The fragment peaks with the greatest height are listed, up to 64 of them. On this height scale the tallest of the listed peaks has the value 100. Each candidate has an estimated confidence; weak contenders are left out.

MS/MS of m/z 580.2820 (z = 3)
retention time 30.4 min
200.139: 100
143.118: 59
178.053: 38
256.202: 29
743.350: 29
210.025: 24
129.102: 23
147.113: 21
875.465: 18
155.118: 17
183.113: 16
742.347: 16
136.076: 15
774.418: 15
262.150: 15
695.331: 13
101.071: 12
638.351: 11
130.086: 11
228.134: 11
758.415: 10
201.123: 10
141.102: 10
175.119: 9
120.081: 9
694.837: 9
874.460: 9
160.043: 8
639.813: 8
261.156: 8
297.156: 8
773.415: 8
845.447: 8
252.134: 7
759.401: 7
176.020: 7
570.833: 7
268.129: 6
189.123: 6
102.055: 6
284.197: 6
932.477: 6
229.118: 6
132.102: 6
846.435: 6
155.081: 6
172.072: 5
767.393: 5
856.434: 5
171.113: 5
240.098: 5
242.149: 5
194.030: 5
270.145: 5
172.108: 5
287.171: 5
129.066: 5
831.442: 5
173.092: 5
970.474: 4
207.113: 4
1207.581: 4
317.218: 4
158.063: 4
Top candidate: [+57.0215]-NIQAEEMVEFSSGLK
Reliability: outside chance, 30%
Explained peaks: 101.071 = imm Q; 102.055 = imm E; 120.081 = imm F; 129.102 = y1-H2O; 130.086 = y1-NH3; 147.113 = y1; 172.072 = b1; 268.129 = b2-NH3; 317.218 = y3; 638.351 = y6; 767.393 = y7

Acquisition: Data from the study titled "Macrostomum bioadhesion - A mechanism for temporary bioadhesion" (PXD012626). The sample was obtained from Macrostomum lignano. Cleaved with trypsin. Setup: Q Exactive, HCD.